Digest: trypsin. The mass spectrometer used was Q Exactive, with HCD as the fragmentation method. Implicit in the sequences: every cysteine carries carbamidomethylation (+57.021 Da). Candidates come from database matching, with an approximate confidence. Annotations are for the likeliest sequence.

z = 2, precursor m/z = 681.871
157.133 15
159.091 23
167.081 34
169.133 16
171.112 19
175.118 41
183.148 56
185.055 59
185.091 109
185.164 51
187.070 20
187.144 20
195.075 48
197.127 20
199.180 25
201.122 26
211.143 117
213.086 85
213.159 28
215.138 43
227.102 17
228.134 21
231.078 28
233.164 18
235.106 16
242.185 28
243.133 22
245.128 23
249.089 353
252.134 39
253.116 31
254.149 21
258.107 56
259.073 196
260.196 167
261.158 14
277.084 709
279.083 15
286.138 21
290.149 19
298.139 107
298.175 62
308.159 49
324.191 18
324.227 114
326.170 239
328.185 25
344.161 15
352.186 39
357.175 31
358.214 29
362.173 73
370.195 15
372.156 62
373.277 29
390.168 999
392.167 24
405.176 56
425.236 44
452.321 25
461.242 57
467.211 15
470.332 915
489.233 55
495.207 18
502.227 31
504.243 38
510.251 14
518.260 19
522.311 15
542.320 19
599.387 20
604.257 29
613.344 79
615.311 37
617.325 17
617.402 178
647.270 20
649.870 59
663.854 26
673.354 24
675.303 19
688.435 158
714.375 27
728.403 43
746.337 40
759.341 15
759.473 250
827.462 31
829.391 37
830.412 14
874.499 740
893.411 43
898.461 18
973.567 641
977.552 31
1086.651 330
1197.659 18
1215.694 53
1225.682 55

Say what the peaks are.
{"260.196": "y2", "373.277": "y3", "470.332": "y4", "617.402": "y5", "688.435": "y6", "759.473": "y7", "874.499": "y8", "973.567": "y9", "1086.651": "y10", "1215.694": "y11", "277.084": "b2", "390.168": "b3", "489.233": "b4", "604.257": "b5", "675.303": "b6", "746.337": "b7", "893.411": "b8", "242.185": "y2-18", "452.321": "y4-18", "213.086": "b2-64", "259.073": "b2-18", "326.170": "b3-64", "372.156": "b3-18", "425.236": "b4-64", "249.089": "a2", "362.173": "a3", "461.242": "a4", "649.870": "precursor-64^2+", "673.354": "precursor-17^2+", "183.148": "int. PL-28", "185.164": "int. LV-28", "187.070": "int. DA", "211.143": "int. PL", "213.159": "int. LV", "215.138": "int. EL-28", "243.133": "int. EL", "245.128": "int. FP", "258.107": "int. DAA", "286.138": "int. VDA", "290.149": "int. AAF", "324.227": "int. PLL", "328.185": "int. LVD", "357.175": "int. VDAA", "405.176": "int. DAAF"}

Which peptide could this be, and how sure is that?
M(+15.99)ELVDAAFPLLK
Posterior probability: 0.99
Other possibilities: none in contention